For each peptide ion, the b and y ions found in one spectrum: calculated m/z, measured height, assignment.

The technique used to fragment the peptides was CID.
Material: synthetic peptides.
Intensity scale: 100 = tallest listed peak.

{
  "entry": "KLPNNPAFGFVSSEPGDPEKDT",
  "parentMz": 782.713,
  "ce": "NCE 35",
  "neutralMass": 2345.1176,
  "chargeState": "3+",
  "ions": [[235.092, 2.0, "y_2"], [363.187, 2.0, "y_3"], [429.696, 8.0, "y_8++"], [470.256, 5.0, "b_9++"], [494.217, 2.0, "y_9++"], [537.733, 3.0, "y_10++"], [543.790, 3.0, "b_10++"], [567.325, 2.0, "b_5"], [581.249, 7.0, "y_11++"], [589.283, 25.0, "y_5"], [593.324, 20.0, "b_11++"], [630.783, 5.0, "y_12++"], [636.840, 11.0, "b_12++"], [680.356, 10.0, "b_13++"], [704.310, 11.0, "y_6"], [732.828, 4.0, "y_14++"], [735.415, 21.0, "b_7"], [744.878, 100.0, "b_14++"], [761.331, 10.0, "y_7"], [793.404, 2.0, "b_15++"], [806.362, 2.0, "y_15++"], [821.915, 8.0, "b_16++"], [841.881, 3.0, "y_16++"], [858.384, 57.0, "y_8"], [879.428, 82.0, "b_17++"], [882.483, 5.0, "b_8"], [890.407, 2.0, "y_17++"], [927.955, 2.0, "b_18++"], [939.505, 4.0, "b_9"], [947.429, 2.0, "y_18++"], [987.427, 7.0, "y_9"], [992.476, 26.0, "b_19++"], [1052.977, 6.0, "y_20++"], [1056.523, 61.0, "b_20++"], [1074.459, 6.0, "y_10"], [1086.573, 8.0, "b_10"], [1109.519, 3.0, "y_21++"], [1114.037, 24.0, "b_21++"], [1161.491, 14.0, "y_11"], [1185.641, 7.0, "b_11"], [1260.559, 3.0, "y_12"], [1272.674, 2.0, "b_12"], [1359.706, 2.0, "b_13"], [1488.748, 7.0, "b_14"]]
}

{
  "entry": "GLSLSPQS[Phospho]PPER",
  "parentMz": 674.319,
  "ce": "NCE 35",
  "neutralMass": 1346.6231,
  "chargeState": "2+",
  "ions": [[258.145, 4.0, "b_3"], [304.162, 1.0, "y_2"], [371.229, 4.0, "b_4"], [397.166, 5.0, "y_6++"], [401.214, 2.0, "y_3"], [445.692, 9.0, "y_7++"], [458.261, 10.0, "b_5"], [489.208, 4.0, "y_8++"], [498.267, 21.0, "y_4"], [545.750, 3.0, "y_9++"], [555.314, 1.0, "b_6"], [589.266, 16.0, "y_10++"], [645.808, 89.0, "y_11++"], [665.265, 100.0, "y_5"], [793.324, 4.0, "y_6"], [850.371, 3.0, "b_8"], [890.377, 46.0, "y_7"], [977.409, 19.0, "y_8"], [1090.493, 3.0, "y_9"], [1173.519, 4.0, "b_11"], [1177.525, 1.0, "y_10"]]
}

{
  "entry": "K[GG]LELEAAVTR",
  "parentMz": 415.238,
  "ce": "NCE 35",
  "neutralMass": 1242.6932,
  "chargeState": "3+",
  "ions": [[175.119, 5.0, "y_1"], [188.121, 6.0, "y_3++"], [223.640, 16.0, "y_4++"], [259.158, 48.0, "y_5++"], [276.167, 36.0, "y_2"], [299.682, 4.0, "b_4++"], [323.680, 2.0, "y_6++"], [356.229, 7.0, "b_2"], [364.203, 55.0, "b_5++"], [375.235, 100.0, "y_3"], [380.222, 3.0, "y_7++"], [399.721, 87.0, "b_6++"], [435.240, 70.0, "b_7++"], [444.743, 3.0, "y_8++"], [446.272, 58.0, "y_4"], [485.272, 44.0, "b_3"], [501.285, 3.0, "y_9++"], [517.309, 43.0, "y_5"], [535.298, 10.0, "b_9++"], [598.356, 16.0, "b_4"], [646.352, 4.0, "y_6"], [727.398, 29.0, "b_5"], [759.436, 4.0, "y_7"], [798.436, 17.0, "b_6"], [869.473, 8.0, "b_7"], [888.479, 14.0, "y_8"], [1001.563, 6.0, "y_9"]]
}

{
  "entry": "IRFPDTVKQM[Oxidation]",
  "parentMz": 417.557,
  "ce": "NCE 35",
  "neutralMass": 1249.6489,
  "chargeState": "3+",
  "ions": [[261.141, 23.1, "y_4++"], [270.192, 23.1, "b_2"], [294.112, 7.7, "y_2"], [311.665, 46.1, "y_5++"], [315.174, 69.2, "b_5++"], [365.698, 100.0, "b_6++"], [422.207, 76.9, "y_3"], [491.239, 15.4, "y_8++"], [521.275, 61.5, "y_4"], [543.309, 23.1, "b_9++"], [569.290, 15.4, "y_9++"], [622.323, 30.8, "y_5"], [629.341, 30.8, "b_5"], [730.388, 23.1, "b_6"]]
}

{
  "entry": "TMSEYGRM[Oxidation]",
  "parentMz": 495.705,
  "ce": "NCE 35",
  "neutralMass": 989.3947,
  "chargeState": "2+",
  "ions": [[166.053, 3.0, "y_1"], [233.095, 27.0, "b_2"], [320.127, 4.0, "b_3"], [322.154, 1.0, "y_2"], [379.176, 20.0, "y_3"], [413.182, 3.0, "b_7++"], [445.181, 6.0, "y_7++"], [449.170, 6.0, "b_4"], [542.239, 21.0, "y_4"], [612.233, 4.0, "b_5"], [671.282, 10.0, "y_5"], [758.314, 100.0, "y_6"], [825.356, 6.0, "b_7"]]
}